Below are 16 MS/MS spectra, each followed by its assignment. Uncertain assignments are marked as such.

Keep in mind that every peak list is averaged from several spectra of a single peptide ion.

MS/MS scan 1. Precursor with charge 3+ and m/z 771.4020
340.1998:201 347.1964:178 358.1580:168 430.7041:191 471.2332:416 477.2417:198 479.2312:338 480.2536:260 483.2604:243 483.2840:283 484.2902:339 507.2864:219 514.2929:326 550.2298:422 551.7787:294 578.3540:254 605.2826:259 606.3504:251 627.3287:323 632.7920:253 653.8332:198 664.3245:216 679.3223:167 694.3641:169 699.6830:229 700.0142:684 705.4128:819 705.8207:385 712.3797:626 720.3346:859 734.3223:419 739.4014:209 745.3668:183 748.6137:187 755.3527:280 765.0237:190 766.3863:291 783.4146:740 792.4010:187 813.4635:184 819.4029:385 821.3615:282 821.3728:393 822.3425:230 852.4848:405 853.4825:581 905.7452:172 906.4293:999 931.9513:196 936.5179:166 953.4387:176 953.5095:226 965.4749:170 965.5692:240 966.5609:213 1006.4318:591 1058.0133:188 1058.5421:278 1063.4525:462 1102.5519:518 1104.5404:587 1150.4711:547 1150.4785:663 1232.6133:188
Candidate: EDLLLQAVAQ(deam)QPVSVGIC(cam)GSAR
Estimated confidence: 50%
Other possibilities: EDLLLQAVAQQ(deam)PVSVGIC(cam)GSAR 40%
Ions assigned for the leading candidate: 358.1580: b3; 471.2332: b4; 550.2298: y5; 551.7787: y11²⁺; 694.3641: b6-H2O; 712.3797: b6; 720.3346: y7; 766.3863: b7-NH3; 783.4146: b7; 819.4029: y8; 906.4293: y9; 953.5095: b9; 1102.5519: y11

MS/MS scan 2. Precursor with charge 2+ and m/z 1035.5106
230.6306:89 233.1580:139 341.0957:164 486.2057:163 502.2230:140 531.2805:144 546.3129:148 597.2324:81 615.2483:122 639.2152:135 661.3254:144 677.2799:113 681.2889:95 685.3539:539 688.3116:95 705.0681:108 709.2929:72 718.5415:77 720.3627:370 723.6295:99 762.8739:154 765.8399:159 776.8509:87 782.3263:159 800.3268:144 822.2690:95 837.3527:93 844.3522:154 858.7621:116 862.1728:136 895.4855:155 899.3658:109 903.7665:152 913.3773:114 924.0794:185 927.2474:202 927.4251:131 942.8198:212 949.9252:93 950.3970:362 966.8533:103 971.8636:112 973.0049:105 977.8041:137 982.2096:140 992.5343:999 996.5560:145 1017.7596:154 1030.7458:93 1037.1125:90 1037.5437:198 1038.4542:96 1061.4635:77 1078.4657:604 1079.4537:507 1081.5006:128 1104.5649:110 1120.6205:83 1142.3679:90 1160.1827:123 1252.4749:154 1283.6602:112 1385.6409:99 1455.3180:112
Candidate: ELDTSSPGYQPPIPADQVR
Estimated confidence: 90%
Elemental formula: C90H140N24O32
Theoretical neutral mass: 2069.0065 Da
Intensity explained: 34%
Ions assigned: 615.2483: b6-H2O; 685.3539: y6; 762.8739: y14²⁺; 895.4855: y8; 950.3970: b9; 992.5343: y9; 1078.4657: b10; 1079.4537: b10 isotope; 1283.6602: y11; 1385.6409: b13

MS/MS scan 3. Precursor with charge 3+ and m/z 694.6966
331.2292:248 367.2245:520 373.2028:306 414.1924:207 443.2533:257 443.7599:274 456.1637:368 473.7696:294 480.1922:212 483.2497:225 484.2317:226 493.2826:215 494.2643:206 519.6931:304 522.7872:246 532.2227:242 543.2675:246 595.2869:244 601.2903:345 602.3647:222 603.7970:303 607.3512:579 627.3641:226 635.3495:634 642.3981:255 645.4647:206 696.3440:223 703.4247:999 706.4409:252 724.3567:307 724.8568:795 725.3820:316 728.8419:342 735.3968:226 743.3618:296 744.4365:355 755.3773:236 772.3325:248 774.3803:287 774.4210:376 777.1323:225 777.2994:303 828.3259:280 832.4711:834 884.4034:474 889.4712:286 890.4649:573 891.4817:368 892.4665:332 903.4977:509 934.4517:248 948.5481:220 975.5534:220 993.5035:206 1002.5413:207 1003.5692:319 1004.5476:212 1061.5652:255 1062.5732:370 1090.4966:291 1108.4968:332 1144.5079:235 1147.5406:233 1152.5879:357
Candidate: FLFGGLPSDSSAAETTVALAK
Estimated confidence: 90%
Elemental formula: C94H148N22O31
Theoretical neutral mass: 2081.0681 Da
Intensity explained: 29%
Ions assigned: 331.2292: y3; 373.2028: TTVA internal; 443.2533: y9-H2O²⁺; 443.7599: y9-H2O²⁺ isotope; 607.3512: a6; 635.3495: b6; 703.4247: y7; 724.3567: y15²⁺; 832.4711: y8; 903.4977: y9; 934.4517: b9; 1061.5652: y11; 1090.4966: b11-H2O; 1108.4968: b11

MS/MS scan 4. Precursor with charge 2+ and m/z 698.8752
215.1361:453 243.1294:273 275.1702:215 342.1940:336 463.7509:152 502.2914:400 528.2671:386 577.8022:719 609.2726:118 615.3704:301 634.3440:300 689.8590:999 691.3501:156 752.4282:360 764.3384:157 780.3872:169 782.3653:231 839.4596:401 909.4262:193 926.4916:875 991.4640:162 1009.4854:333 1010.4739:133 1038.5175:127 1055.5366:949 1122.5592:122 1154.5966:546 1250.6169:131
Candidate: EIVESSHINLQK
Estimated confidence: 99%
Elemental formula: C60H101N17O21
Theoretical neutral mass: 1395.7358 Da
Intensity explained: 93%
Ions assigned: 215.1361: a2; 243.1294: b2; 275.1702: y2; 342.1940: b3; 463.7509: y8²⁺; 502.2914: y4; 528.2671: y9²⁺; 577.8022: y10²⁺; 615.3704: y5; 634.3440: y11²⁺; 689.8590: prec-H2O²⁺; 752.4282: y6; 764.3384: b7-H2O; 782.3653: b7; 839.4596: y7; 926.4916: y8; 991.4640: b9-H2O; 1009.4854: b9; 1010.4739: b9 isotope; 1038.5175: y9-NH3; 1055.5366: y9; 1122.5592: b10; 1154.5966: y10; 1250.6169: b11

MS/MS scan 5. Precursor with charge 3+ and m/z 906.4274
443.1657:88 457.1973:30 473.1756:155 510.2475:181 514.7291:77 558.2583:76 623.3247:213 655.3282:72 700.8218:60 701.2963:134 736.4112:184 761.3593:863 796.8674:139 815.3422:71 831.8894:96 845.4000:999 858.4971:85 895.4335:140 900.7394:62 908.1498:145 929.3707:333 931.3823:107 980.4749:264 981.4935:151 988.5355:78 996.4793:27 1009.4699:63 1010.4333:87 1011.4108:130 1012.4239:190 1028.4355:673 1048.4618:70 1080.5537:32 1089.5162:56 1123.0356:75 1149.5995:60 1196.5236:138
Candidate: EDEVLDNNVPAPTDEVDELIESFK
Estimated confidence: 90%
Elemental formula: C117H181N27O47
Theoretical neutral mass: 2716.2603 Da
Intensity explained: 78%
Ions assigned: 443.1657: PTDE internal; 457.1973: LDNN internal; 473.1756: b4; 510.2475: y4; 623.3247: y5; 701.2963: b6; 736.4112: y6; 761.3593: y13²⁺; 796.8674: y14²⁺; 815.3422: b7; 845.4000: y15²⁺; 900.7394: prec-NH3³⁺; 929.3707: b8; 980.4749: y8; 981.4935: y8 isotope; 1010.4333: b9-H2O; 1011.4108: b9-NH3; 1028.4355: b9; 1123.0356: y20²⁺; 1196.5236: b11

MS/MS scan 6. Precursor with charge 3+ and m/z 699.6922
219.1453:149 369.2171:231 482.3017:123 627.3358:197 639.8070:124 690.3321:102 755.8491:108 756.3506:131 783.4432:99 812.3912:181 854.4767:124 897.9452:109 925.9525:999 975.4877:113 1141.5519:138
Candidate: FVGGIIMTHGDDAGLMLPPR
Estimated confidence: 99%
Elemental formula: C93H149N25O26S2
Theoretical neutral mass: 2096.0547 Da
Intensity explained: 90%
Ions assigned: 219.1453: a2; 369.2171: y3; 482.3017: y4; 639.8070: y12²⁺; 690.3321: y13²⁺; 755.8491: y14²⁺; 756.3506: y14²⁺ isotope; 783.4432: y7; 812.3912: y15²⁺; 854.4767: y8; 925.9525: y18²⁺; 975.4877: y19²⁺; 1141.5519: y11

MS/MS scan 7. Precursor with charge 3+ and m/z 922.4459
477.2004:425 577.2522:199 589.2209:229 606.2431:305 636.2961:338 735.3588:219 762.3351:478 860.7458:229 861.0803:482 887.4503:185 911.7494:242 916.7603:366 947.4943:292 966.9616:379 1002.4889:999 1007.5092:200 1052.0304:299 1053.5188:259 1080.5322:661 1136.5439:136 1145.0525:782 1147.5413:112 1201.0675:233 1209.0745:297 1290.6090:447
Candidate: GQYQEGVAC(cam)SSVHSGVLGTLVSMGDVK
Estimated confidence: 90%
Elemental formula: C116H189N33O41S2
Theoretical neutral mass: 2764.3160 Da
Intensity explained: 80%
Ions assigned: 477.2004: b4; 589.2209: b5-NH3; 606.2431: b5; 636.2961: y6; 735.3588: y7; 762.3351: b7; 860.7458: y25³⁺; 861.0803: y25³⁺ isotope; 916.7603: prec-NH3³⁺; 966.9616: y19²⁺; 1002.4889: y20²⁺; 1052.0304: y21²⁺; 1080.5322: y22²⁺; 1136.5439: y23-NH3²⁺; 1145.0525: y23²⁺; 1209.0745: y24²⁺; 1290.6090: y25²⁺

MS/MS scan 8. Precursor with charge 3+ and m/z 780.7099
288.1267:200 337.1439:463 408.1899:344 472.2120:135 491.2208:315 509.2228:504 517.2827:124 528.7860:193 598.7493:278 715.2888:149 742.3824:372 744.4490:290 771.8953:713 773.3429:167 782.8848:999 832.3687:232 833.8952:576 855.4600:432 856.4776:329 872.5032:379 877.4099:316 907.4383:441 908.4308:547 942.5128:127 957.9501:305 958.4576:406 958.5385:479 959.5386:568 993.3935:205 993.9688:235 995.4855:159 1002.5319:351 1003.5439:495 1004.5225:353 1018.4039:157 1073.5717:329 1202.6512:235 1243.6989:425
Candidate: EPQATFSAC(cam)FGAAFIM(ox)LHPTK
Estimated confidence: 90%
Elemental formula: C106H158N26O30S2
Theoretical neutral mass: 2339.1079 Da
Intensity explained: 38%
Ions assigned: 337.1439: b3-H2O; 408.1899: b4-H2O; 509.2228: b5-H2O; 742.3824: y6; 832.3687: b8; 833.8952: y15²⁺; 855.4600: y7; 856.4776: y7 isotope; 907.4383: y16²⁺; 957.9501: y17²⁺; 958.4576: y17²⁺ isotope; 1002.5319: y8; 1073.5717: y9

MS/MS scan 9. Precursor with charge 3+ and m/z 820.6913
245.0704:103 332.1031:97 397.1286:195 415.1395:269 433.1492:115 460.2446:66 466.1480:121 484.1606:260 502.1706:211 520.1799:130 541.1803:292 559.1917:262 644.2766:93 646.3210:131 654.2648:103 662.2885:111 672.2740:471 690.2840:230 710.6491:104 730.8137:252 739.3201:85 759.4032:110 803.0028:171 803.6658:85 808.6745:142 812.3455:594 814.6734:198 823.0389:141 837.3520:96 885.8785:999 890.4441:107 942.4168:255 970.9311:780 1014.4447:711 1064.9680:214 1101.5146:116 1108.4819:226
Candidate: EDSTSGLFYDC(cam)SAHMLWVGER
Estimated confidence: 99%
Elemental formula: C106H154N28O36S2
Theoretical neutral mass: 2459.0522 Da
Intensity explained: 79%
Ions assigned: 245.0704: b2; 332.1031: b3; 415.1395: b4-H2O; 433.1492: b4; 460.2446: y4; 502.1706: b5-H2O; 520.1799: b5; 559.1917: b6-H2O; 646.3210: y5; 662.2885: a7; 672.2740: b7-H2O; 690.2840: b7; 730.8137: y12²⁺; 739.3201: y19³⁺; 759.4032: y6; 812.3455: y13²⁺; 814.6734: prec-H2O³⁺; 837.3520: b8; 885.8785: y14²⁺; 890.4441: y7; 942.4168: y15²⁺; 970.9311: y16²⁺; 1014.4447: y17²⁺; 1064.9680: y18²⁺; 1108.4819: y19²⁺

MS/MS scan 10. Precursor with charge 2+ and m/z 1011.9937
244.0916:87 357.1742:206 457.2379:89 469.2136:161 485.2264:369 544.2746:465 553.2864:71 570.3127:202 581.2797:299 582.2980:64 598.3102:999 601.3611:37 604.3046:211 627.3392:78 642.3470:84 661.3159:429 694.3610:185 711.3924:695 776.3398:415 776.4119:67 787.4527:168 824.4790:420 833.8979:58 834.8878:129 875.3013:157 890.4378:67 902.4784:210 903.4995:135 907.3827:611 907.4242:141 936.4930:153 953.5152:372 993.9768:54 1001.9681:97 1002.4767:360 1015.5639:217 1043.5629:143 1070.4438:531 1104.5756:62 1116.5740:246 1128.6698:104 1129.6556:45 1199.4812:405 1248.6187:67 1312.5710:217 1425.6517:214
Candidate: GGELQILLEYMDGGSLDGR
Estimated confidence: 99%
Elemental formula: C86H139N23O31S
Theoretical neutral mass: 2021.9728 Da
Intensity explained: 71%
Ions assigned: 244.0916: b3; 357.1742: b4; 457.2379: a5; 485.2264: b5; 570.3127: a6; 581.2797: b6-NH3; 598.3102: b6; 604.3046: y6; 661.3159: y7; 694.3610: b7-NH3; 711.3924: b7; 776.3398: y8; 824.4790: b8; 833.8979: y15²⁺; 890.4378: y16²⁺; 907.3827: y9; 936.4930: b9-NH3; 953.5152: b9; 1070.4438: y10; 1116.5740: b10; 1199.4812: y11; 1312.5710: y12; 1425.6517: y13

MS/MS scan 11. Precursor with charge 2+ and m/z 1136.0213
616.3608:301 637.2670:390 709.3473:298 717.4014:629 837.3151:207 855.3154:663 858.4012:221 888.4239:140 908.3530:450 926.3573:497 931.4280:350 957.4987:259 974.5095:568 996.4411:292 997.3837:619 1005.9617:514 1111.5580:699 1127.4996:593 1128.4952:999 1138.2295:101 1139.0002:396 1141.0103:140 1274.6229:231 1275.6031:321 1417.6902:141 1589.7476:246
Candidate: FDFSWGDAAYHQETLENLK
Estimated confidence: 90%
Elemental formula: C104H143N25O33
Theoretical neutral mass: 2270.0280 Da
Intensity explained: 59%
Ions assigned: 616.3608: y5; 717.4014: y6; 837.3151: b7-H2O; 855.3154: b7; 908.3530: b8-H2O; 926.3573: b8; 931.4280: y16²⁺; 974.5095: y8; 996.4411: y17-NH3²⁺; 997.3837: b9; 1111.5580: y9; 1127.4996: prec-NH3²⁺; 1274.6229: y10

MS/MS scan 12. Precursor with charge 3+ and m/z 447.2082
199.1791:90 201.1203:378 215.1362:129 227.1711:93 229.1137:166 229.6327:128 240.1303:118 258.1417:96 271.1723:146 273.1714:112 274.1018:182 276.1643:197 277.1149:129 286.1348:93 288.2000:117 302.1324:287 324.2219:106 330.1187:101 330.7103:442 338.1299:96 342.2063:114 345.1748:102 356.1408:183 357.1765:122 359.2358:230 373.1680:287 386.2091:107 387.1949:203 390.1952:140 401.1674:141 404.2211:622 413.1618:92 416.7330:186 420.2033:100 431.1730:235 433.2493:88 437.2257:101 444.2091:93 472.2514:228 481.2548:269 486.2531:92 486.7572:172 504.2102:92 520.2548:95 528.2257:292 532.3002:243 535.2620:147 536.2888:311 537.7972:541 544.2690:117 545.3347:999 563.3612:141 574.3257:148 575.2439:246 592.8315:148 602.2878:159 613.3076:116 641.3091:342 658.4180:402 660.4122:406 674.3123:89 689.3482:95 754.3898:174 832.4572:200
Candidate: FEMWGDGLQTR
Estimated confidence: 90%
Elemental formula: C59H86N16O18S
Theoretical neutral mass: 1338.6027 Da
Intensity explained: 13%
Ions assigned: 276.1643: y2; 277.1149: b2; 345.1748: y6²⁺; 386.2091: y3-H2O; 387.1949: y3-NH3; 404.2211: y3; 574.3257: y5; 689.3482: y6

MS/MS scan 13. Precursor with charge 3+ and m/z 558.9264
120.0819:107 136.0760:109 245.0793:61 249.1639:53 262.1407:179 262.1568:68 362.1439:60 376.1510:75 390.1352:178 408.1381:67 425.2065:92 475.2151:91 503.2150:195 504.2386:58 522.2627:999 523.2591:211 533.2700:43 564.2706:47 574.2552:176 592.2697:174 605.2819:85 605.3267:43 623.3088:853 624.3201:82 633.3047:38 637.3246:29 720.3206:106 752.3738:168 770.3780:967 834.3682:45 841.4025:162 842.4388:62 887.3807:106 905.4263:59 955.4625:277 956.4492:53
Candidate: EDYLAQNAFTPYDK
Estimated confidence: 99%
Elemental formula: C76H107N17O26
Theoretical neutral mass: 1673.7573 Da
Intensity explained: 92%
Ions assigned: 120.0819: Imm-F; 136.0760: Imm-Y; 245.0793: b2; 262.1407: y2; 376.1510: PYD internal; 390.1352: b3-H2O; 408.1381: b3; 425.2065: y3; 503.2150: b4-H2O; 504.2386: y4-H2O; 522.2627: y4; 523.2591: y4 isotope; 533.2700: y9-H2O²⁺; 564.2706: a5; 574.2552: b5-H2O; 592.2697: b5; 605.2819: y5-H2O; 623.3088: y5; 624.3201: y5 isotope; 720.3206: b6; 752.3738: y6-H2O; 770.3780: y6; 834.3682: b7; 841.4025: y7; 887.3807: b8-H2O; 905.4263: b8; 955.4625: y8

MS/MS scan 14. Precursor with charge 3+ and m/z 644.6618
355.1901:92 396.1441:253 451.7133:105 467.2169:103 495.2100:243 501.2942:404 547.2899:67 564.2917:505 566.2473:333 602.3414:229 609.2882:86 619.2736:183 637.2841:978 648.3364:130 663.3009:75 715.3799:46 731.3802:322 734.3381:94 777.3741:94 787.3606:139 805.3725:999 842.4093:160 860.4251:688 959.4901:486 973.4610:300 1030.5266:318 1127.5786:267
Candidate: EEHVAAPAPAVEETPEKK
Estimated confidence: 99%
Elemental formula: C84H134N22O30
Theoretical neutral mass: 1930.9636 Da
Intensity explained: 98%
Ions assigned: 355.1901: PEK internal; 396.1441: b3; 451.7133: b9²⁺; 467.2169: a4; 495.2100: b4; 501.2942: y4; 564.2917: y10²⁺; 566.2473: b5; 602.3414: y5; 609.2882: a6; 619.2736: b6-H2O; 637.2841: b6; 648.3364: y12²⁺; 731.3802: y6; 734.3381: b7; 777.3741: a8; 787.3606: b8-H2O; 805.3725: b8; 842.4093: y7-H2O; 860.4251: y7; 959.4901: y8; 973.4610: b10; 1030.5266: y9; 1127.5786: y10

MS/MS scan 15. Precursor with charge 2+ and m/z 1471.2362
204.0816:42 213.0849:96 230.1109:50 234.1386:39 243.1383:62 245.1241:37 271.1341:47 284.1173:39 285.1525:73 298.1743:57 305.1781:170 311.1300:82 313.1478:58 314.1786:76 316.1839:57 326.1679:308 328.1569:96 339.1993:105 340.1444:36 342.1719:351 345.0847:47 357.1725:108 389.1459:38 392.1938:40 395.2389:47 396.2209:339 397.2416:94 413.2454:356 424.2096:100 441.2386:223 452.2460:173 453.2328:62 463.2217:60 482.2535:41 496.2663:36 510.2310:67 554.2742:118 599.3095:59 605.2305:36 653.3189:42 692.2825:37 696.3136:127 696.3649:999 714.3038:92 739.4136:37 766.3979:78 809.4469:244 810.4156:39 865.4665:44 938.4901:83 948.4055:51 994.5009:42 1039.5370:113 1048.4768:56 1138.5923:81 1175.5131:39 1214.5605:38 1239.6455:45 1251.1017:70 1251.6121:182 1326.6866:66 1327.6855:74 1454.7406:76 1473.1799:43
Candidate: GLNGVPDIVEC(cam)SFVQSTVTELPFFASK
Estimated confidence: 99%
Elemental formula: C133H205N31O42S
Theoretical neutral mass: 2940.4579 Da
Intensity explained: 70%
Ions assigned: 213.0849: PD internal; 234.1386: y2; 245.1241: PF internal; 271.1341: NGV internal; 285.1525: b3; 305.1781: y3; 314.1786: a4; 326.1679: PDI internal; 342.1719: b4; 389.1459: VEC(cam) internal; 392.1938: PFF internal; 413.2454: a5; 424.2096: b5-NH3; 441.2386: b5; 452.2460: y4; 463.2217: PFFA internal; 554.2742: PDIVE internal; 599.3095: y5; 653.3189: b7; 696.3649: y6; 714.3038: PDIVEC(cam) internal; 766.3979: b8; 809.4469: y7; 865.4665: b9; 938.4901: y8; 994.5009: b10; 1039.5370: y9; 1138.5923: y10; 1239.6455: y11; 1251.1017: y22²⁺; 1251.6121: y22²⁺ isotope; 1326.6866: y12; 1327.6855: y12 isotope; 1454.7406: y13

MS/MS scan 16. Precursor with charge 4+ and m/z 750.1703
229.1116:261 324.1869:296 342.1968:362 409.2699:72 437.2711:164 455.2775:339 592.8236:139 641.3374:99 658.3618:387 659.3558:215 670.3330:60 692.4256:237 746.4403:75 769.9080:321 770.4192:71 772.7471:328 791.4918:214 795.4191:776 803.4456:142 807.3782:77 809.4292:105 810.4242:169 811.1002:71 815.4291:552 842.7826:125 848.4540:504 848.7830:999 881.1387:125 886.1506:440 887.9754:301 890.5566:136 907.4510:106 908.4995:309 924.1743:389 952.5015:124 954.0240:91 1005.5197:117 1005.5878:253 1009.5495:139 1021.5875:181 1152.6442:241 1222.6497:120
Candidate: EVILVEALNLEHVSPGIYILHC(cam)LPLR
Estimated confidence: 90%
Elemental formula: C138H225N35O37S
Theoretical neutral mass: 2996.6521 Da
Intensity explained: 68%
Ions assigned: 229.1116: b2; 324.1869: b3-H2O; 342.1968: b3; 437.2711: b4-H2O; 455.2775: b4; 592.8236: y9²⁺; 641.3374: y5-NH3; 658.3618: y5; 659.3558: y5 isotope; 769.9080: y13²⁺; 770.4192: y13²⁺ isotope; 795.4191: y6; 815.4291: y21³⁺; 848.4540: y22³⁺; 848.7830: y22³⁺ isotope; 886.1506: y23³⁺; 887.9754: y15²⁺; 908.4995: y7; 952.5015: y16²⁺; 1021.5875: y8; 1222.6497: y21²⁺

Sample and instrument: The sample was taken from Zea mays. The technique used to fragment the peptides was CID.